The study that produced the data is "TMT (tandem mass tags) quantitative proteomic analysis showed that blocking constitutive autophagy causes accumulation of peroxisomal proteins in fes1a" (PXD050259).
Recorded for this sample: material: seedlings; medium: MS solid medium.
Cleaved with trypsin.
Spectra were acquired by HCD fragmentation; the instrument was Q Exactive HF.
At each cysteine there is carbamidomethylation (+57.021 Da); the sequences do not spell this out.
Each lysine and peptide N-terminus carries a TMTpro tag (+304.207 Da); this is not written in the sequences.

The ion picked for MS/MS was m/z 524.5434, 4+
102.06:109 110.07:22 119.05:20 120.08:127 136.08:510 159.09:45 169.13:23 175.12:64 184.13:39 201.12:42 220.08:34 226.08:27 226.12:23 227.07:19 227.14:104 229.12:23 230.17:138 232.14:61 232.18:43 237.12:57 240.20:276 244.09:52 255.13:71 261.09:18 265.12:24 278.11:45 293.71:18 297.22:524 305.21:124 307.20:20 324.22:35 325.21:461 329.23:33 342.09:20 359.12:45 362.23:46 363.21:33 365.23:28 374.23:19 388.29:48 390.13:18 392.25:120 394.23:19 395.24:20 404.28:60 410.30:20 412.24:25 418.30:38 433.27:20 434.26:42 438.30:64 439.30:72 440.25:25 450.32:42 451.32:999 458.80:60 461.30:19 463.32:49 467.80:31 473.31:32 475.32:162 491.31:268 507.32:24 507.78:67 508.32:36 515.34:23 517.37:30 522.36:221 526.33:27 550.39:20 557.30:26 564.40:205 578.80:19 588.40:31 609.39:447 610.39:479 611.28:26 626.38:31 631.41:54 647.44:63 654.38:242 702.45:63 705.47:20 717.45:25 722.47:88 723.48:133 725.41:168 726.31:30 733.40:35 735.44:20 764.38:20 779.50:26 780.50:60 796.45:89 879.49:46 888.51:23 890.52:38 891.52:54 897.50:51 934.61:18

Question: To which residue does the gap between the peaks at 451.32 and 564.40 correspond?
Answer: A residue mass of 113.08, that of leucine or isoleucine (L/I), matches the observed gap of 113.08.

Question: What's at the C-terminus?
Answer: That is lysine (K).

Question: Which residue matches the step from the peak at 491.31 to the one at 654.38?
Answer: The step is 163.07; tyrosine (Y) has residue mass 163.06 and matches it.

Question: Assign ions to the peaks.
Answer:
102.06	Imm-E
136.08	Imm-Y
305.21	whole tag
359.12	int(NED)
392.25	b1
451.32	y1
463.32	a2
473.31	b2-H2O
491.31	b2
564.40	y2
626.38	a3
654.38	b3
725.41	b4
796.45	b5
879.49	b6-H2O
897.50	b6

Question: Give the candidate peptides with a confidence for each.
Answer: SVYAATYNEDLLK
Certainty: 0.99

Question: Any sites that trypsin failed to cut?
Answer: There are none.

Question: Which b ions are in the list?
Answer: b1, b2, b3, b4, b5 and b6.

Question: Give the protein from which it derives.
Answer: Annexin D2 (ANN2, Q9XEE2), residues 51 to 63; number of other genes with the same peptide: 3.

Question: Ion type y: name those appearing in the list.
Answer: y1 and y2.